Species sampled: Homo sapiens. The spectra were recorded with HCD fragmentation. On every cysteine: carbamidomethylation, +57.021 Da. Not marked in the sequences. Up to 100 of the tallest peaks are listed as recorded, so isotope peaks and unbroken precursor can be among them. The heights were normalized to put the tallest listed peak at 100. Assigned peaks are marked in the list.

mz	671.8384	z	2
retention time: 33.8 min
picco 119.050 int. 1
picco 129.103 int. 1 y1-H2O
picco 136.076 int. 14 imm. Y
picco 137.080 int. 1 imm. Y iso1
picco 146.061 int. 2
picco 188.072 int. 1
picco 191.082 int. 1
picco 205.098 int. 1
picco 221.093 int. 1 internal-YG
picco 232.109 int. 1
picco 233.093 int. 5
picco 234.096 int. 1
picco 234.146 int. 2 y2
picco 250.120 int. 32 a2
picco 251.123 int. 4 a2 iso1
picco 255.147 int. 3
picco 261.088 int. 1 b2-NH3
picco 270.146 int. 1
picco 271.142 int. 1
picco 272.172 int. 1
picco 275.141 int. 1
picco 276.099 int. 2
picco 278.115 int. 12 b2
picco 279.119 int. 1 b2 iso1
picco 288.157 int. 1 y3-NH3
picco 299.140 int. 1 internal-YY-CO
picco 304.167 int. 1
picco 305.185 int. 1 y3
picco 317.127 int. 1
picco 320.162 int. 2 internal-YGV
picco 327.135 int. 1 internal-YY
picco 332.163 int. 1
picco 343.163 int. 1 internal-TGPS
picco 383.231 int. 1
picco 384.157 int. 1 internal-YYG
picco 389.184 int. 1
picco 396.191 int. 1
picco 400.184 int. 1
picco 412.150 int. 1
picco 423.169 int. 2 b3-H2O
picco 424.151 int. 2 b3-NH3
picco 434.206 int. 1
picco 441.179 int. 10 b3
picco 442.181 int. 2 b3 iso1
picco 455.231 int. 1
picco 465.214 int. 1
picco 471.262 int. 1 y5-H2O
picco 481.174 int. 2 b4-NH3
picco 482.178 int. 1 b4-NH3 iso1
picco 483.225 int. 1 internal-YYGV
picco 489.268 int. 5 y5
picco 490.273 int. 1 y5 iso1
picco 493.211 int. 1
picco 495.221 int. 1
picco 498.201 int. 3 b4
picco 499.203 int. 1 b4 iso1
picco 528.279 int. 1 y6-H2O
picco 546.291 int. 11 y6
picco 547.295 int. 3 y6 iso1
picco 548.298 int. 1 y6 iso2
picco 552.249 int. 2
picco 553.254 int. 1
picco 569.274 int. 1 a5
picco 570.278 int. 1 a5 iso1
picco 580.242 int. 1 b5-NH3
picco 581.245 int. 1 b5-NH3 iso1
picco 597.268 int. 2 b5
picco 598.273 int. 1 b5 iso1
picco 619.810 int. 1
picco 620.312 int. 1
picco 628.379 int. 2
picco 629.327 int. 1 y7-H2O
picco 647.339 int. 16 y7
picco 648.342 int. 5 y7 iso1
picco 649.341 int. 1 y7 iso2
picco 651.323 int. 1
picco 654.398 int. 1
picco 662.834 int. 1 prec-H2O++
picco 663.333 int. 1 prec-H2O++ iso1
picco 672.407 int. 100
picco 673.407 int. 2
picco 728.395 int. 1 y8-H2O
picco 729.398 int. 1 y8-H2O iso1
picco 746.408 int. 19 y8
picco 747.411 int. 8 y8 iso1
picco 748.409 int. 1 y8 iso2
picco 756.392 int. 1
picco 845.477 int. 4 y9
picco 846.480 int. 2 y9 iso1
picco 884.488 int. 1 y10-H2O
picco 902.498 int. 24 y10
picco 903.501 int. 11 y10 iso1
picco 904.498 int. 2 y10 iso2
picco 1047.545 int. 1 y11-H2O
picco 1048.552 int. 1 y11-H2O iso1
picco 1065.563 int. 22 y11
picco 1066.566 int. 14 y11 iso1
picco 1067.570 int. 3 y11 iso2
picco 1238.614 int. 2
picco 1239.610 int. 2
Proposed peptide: NYYGVVTGPSASK, 99%
PTMs: none; Molecular formula: C60H91N15O20; Cleavages seen: 9 of 12; Protein match: BRO1 domain-containing protein BROX (BROX, Q5VW32); Protein positions: 19-31; Organism: Homo sapiens; Observed mass: 1341.662 Da